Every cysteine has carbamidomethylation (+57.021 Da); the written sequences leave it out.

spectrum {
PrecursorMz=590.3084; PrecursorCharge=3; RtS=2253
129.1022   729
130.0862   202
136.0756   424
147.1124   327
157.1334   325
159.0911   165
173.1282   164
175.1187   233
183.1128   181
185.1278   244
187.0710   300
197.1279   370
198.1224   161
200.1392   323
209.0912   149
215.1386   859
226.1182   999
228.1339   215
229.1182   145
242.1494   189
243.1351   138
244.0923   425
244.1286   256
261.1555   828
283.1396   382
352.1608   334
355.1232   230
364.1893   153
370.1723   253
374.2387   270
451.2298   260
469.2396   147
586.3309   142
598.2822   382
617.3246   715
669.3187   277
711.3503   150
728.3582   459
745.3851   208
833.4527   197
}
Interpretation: ELPQGSVEALQGGEINK, probable
Formula: C75H125N21O28
Theoretical neutral mass: 1767.9003 Da
Share of listed intensity explained: 52%
Bond coverage: 6 of 16
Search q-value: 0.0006
Peak labels: y1 (147.1124); y2 (261.1555); y3 (374.2387); y6 (617.3246); y7 (745.3851); b2 (243.1351); y1-H2O (129.1022); y1-NH3 (130.0862); y2-NH3 (244.1286); y7-NH3 (728.3582); y7-H2O²⁺ (364.1893); a2 (215.1386); int. GGE (244.0923); int. PQG (283.1396); int. PQGS (370.1723); int. PQGSV (469.2396); int. PQGSVE (598.2822)

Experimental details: The enzyme used for digestion was trypsin. How were the ions fragmented? By HCD.